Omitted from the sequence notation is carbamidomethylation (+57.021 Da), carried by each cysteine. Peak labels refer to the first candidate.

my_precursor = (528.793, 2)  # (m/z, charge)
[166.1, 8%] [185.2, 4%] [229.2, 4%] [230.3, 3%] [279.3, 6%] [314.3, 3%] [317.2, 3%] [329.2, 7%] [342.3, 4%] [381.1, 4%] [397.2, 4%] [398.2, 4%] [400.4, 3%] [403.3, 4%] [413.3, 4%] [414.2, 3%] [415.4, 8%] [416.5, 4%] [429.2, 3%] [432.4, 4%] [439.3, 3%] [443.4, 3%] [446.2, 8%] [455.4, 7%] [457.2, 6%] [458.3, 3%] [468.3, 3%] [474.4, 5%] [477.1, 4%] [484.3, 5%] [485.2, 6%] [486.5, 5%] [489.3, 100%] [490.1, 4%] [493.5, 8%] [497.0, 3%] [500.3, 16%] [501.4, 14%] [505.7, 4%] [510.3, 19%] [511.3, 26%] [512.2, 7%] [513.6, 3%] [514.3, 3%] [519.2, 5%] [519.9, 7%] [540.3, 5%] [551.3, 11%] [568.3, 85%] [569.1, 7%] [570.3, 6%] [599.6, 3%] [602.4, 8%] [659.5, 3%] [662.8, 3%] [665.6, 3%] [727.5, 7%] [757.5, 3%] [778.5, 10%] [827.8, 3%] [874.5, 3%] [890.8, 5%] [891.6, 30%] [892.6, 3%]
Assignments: 166.1 y1, 279.3 y2, 489.3 y4, 602.4 y5, 568.3 b5, 778.5 b7, 891.6 b8, 551.3 b5-NH3, 874.5 b8-NH3, 540.3 a5, 569.1 b5 isotope, 892.6 b8 isotope
ID: DNPQLPLLF - 0.99
Modifications: none | Molecular formula: C50H77N11O14 | Calculated mass: 1055.5651 Da | Matched intensity: 49% | Source protein: Response regulator (MXAN_6627, Q1CXX8) | Location: 102-110 | Protein's organism: Myxococcus xanthus | Neutral mass: 1055.571 Da | Peptide ends: one end was not made by the enzyme | Order not shown by the fragments: D1-Q4, P6-L7

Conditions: The sample under study is from Myxococcus xanthus DK 1622. Recorded for this sample: strain: DK1622; material: colony cells from interaction zone; medium: CTT agar (1.5%); pairing: wild type with wild type (non-boundary); genotype: wild type. Digestion: trypsin. The spectra come from LTQ Orbitrap Velos, and fragmentation was by CID. The fragment scans are low resolution (about ±0.5 m/z).